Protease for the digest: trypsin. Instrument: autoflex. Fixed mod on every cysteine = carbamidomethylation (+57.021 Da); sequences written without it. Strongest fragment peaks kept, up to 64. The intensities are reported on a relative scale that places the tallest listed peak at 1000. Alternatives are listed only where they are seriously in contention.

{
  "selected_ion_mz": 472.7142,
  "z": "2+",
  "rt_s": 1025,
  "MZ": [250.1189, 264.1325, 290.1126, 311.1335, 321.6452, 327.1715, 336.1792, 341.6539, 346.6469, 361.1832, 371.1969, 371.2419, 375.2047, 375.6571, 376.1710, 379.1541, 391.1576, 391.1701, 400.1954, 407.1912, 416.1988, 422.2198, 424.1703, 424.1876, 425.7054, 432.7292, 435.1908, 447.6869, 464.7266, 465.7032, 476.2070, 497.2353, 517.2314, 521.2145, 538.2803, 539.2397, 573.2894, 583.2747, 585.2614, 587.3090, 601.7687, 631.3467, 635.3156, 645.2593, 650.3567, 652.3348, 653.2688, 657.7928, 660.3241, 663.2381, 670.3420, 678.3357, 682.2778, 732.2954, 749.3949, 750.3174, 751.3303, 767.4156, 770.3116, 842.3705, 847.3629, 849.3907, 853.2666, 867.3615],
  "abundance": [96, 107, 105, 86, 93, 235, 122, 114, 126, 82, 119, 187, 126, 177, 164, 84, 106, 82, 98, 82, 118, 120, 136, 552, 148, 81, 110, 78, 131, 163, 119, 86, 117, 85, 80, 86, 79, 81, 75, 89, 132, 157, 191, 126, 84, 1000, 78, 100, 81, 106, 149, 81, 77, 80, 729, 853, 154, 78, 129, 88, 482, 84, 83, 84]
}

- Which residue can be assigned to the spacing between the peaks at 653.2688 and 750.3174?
  Delta = 97.0486; match: proline (P) (residue mass 97.0528).

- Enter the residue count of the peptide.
  Peptide length = 8 residues.

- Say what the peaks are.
  371.2419 y3, 375.2047 y7-H3PO4^2, 375.6571 y6^2, 407.1912 b4, 424.1876 y7^2, 476.2070 b5-H3PO4, 521.2145 y4-NH3, 652.3348 y6-H3PO4, 653.2688 y5, 732.2954 y6-H2O, 749.3949 y7-H3PO4, 750.3174 y6, 770.3116 b7, 847.3629 y7

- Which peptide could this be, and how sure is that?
    PPPDS(ph)PVR | 99%

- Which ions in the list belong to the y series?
  y3, y5, y6 and y7.